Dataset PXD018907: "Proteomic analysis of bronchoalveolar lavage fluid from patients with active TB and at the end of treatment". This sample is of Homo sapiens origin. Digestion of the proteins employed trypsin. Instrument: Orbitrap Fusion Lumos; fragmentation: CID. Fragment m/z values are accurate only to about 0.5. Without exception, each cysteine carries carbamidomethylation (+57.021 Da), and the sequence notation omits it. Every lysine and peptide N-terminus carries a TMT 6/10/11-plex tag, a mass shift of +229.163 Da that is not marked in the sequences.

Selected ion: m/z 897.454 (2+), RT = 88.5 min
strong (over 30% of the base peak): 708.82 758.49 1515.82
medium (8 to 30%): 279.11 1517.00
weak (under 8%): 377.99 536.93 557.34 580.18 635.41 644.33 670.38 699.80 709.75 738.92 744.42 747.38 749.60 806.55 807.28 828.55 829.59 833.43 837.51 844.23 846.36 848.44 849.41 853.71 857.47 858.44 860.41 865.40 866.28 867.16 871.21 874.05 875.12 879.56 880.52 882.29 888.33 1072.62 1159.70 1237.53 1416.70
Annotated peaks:
1515.82: b12
279.11: y2
1517.00: b12 isotope
833.43: y7-H2O
670.38: b4
557.34: b3
828.55: b6
1416.70: b11
1072.62: b8
829.59: b6 isotope
What it could be:
#1 VEVIGTDESQEVPY, 0.99
Theoretical neutral mass: 1792.8934 Da
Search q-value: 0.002
From protein: Mucin-5AC (MUC5AC, P98088)
Protein positions: 980-993